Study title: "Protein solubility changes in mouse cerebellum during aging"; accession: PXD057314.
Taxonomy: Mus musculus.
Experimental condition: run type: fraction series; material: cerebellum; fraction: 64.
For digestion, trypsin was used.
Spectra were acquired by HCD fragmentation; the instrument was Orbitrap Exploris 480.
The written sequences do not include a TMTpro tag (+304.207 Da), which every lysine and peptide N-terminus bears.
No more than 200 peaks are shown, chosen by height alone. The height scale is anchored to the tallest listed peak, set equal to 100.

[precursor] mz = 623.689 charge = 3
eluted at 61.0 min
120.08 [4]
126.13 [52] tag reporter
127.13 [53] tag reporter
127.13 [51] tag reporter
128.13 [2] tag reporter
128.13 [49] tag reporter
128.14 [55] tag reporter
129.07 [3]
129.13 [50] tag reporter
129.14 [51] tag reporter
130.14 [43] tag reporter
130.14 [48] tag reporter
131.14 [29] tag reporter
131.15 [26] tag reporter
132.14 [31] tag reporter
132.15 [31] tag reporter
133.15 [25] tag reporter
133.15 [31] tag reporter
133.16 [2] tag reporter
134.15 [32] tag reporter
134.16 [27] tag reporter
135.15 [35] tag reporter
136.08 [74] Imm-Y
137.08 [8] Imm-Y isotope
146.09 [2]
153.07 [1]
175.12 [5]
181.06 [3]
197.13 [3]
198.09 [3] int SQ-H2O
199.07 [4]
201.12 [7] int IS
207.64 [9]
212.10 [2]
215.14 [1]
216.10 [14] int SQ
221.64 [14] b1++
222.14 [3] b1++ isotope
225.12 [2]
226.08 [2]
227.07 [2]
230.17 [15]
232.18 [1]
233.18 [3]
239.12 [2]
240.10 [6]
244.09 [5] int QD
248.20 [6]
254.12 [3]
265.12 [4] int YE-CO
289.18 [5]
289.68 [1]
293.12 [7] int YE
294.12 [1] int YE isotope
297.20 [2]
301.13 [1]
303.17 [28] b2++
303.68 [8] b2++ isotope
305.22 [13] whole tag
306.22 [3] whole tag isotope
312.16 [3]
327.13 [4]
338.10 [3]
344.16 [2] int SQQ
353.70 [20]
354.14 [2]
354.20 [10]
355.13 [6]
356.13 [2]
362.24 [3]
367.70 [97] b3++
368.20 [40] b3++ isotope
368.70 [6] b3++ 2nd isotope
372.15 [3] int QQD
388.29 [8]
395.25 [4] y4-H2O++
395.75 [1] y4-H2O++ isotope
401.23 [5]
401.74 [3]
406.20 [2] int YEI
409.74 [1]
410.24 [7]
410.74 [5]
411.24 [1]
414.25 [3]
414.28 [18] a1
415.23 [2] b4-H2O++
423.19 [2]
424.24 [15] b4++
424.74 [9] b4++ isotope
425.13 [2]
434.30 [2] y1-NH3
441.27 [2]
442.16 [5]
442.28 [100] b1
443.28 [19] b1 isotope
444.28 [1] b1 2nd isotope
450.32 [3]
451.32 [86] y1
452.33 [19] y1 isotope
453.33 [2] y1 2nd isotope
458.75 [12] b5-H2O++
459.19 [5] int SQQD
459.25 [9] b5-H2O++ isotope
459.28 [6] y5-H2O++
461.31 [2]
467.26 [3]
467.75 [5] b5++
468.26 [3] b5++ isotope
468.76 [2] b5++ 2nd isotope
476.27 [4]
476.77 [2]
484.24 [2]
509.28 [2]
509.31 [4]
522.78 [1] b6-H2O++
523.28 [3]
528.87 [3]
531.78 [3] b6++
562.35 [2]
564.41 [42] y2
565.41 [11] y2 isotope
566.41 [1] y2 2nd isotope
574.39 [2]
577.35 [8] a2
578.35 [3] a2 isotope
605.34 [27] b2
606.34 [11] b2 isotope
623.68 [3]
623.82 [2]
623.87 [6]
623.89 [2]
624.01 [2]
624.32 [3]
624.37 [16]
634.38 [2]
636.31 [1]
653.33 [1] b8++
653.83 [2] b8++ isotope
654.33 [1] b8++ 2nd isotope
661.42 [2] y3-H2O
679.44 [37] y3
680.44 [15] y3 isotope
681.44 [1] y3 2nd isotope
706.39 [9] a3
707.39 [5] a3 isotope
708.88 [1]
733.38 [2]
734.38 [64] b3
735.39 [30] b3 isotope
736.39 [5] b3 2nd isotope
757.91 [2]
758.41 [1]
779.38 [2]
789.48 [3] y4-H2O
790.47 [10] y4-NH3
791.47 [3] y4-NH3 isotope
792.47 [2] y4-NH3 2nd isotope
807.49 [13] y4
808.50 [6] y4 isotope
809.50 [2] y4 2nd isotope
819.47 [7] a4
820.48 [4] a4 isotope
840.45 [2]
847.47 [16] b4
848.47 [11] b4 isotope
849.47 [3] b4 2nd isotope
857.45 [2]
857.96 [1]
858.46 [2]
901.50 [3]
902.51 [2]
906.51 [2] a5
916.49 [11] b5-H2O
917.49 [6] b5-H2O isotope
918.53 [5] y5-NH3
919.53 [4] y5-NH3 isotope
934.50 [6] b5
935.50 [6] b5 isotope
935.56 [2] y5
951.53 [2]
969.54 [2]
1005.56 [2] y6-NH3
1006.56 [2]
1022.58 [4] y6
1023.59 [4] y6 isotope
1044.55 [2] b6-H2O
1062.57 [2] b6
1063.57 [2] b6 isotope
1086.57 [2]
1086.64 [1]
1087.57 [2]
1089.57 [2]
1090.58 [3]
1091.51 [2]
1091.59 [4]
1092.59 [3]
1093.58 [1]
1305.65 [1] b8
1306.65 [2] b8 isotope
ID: HYEISQQDIK
Certainty: very high
Runners-up: n/a
Elemental formula: C71[13C]14H135N17[15N]4O25
Monoisotopic mass: 1868.0289 Da
Bonds covered: 9 of 9
Species: Mus musculus
Order taken from the database: none